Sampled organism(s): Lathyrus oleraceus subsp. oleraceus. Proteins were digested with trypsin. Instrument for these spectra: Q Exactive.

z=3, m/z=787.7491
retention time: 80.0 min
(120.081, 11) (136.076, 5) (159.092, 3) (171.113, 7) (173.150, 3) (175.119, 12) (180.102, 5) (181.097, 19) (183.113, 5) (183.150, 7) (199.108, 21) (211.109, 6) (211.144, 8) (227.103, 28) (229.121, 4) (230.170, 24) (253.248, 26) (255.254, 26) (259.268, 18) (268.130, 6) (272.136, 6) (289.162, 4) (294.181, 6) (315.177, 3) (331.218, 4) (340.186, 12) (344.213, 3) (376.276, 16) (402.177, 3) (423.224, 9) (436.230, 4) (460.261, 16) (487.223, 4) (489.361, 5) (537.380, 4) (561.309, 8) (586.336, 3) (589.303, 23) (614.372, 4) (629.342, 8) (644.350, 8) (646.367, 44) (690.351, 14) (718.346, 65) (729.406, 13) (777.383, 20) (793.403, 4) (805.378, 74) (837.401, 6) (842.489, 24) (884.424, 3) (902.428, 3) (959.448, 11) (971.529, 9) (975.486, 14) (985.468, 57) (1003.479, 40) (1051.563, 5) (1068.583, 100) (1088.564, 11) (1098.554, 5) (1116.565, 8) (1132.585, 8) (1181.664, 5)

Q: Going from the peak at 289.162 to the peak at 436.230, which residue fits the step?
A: A difference of 147.068 is observed; it matches phenylalanine (F), residue mass 147.068.

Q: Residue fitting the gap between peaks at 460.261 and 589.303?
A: The step is 129.042; glutamate (E) has residue mass 129.043 and matches it.

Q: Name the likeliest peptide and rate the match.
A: [TMT6plex]-TEEESPTLLPELM[Oxidation]PLFNR
Estimated confidence: very high

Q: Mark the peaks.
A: 120.081 = imm. F | 171.113 = internal PT-CO | 175.119 = y1 | 181.097 = internal PT-H2O | 183.150 = internal LP-CO | 199.108 = internal PT | 211.144 = internal LP | 227.103 = internal PE | 230.170 = intact tag | 272.136 = y2-NH3 | 289.162 = y2 | 315.177 = y5-NH3^2 | 331.218 = b1 | 340.186 = internal LPE | 436.230 = y3 | 460.261 = b2 | 487.223 = internal PELM[Oxidation] | 561.309 = a3 | 589.303 = b3 | 629.342 = y5-NH3 | 646.367 = y5 | 690.351 = a4 | 718.346 = b4 | 729.406 = y6-CH4SO | 777.383 = a5 | 793.403 = y6 | 805.378 = b5 | 842.489 = y7-CH4SO | 884.424 = b6-H2O | 902.428 = b6 | 971.529 = y8-CH4SO | 975.486 = a7 | 985.468 = b7-H2O | 1003.479 = b7 | 1068.583 = y9-CH4SO | 1088.564 = a8 | 1098.554 = b8-H2O | 1116.565 = b8 | 1132.585 = y9 | 1181.664 = y10-CH4SO

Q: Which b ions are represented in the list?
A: b1, b2, b3, b4, b5, b6, b7 and b8.